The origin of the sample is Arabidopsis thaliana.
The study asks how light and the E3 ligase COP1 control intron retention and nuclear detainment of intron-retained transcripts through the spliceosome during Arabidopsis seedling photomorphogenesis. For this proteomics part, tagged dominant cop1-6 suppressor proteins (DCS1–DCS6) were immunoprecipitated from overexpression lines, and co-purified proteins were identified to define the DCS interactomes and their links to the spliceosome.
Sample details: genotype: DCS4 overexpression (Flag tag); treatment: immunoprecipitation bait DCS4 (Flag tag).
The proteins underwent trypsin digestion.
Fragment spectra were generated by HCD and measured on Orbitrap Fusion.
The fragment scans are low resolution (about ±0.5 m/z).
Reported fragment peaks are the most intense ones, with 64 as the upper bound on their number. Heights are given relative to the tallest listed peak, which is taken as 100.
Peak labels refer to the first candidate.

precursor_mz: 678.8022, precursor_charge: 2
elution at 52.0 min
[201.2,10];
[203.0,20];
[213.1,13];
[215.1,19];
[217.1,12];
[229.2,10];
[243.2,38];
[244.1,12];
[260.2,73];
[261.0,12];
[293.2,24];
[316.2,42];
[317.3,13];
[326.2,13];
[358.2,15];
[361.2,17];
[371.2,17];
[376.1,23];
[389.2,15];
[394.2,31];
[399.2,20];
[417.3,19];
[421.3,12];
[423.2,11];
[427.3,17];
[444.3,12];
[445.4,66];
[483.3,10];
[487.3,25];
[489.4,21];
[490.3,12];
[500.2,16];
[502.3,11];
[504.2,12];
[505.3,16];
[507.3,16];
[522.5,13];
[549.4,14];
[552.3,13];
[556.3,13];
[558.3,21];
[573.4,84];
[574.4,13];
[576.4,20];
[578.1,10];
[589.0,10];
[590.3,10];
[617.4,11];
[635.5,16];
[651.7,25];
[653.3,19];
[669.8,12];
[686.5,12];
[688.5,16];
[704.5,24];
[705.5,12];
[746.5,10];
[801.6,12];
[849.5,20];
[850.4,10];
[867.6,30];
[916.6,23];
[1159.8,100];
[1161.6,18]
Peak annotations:
  260.2 y2 +LQ
  361.2 y3 +T
  653.3 y5 +YE
  203.0 b2 +SD
  316.2 b3 +L
  445.4 b4 +E
  576.4 b5 +M
  704.5 b6 +Q
  867.6 b7 +Y
  243.2 y2-17
  427.3 b4-18
  558.3 b5-18
  849.5 b7-18
  417.3 a4
  669.8 parent-18^2
  705.5 b6 13C
Peptide: SDLEMQYETLQ 99%
Modified residues: none | Calculated mass: 1355.5915 Da | Mass error: -1.2 ppm | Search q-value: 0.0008 | Source protein: Keratin, type I cytoskeletal 9 (KRT9, P35527) | Measured neutral mass: 1355.590 Da | Specificity: one end was not made by the enzyme | Order not shown by the fragments: S1-D2, L10-Q11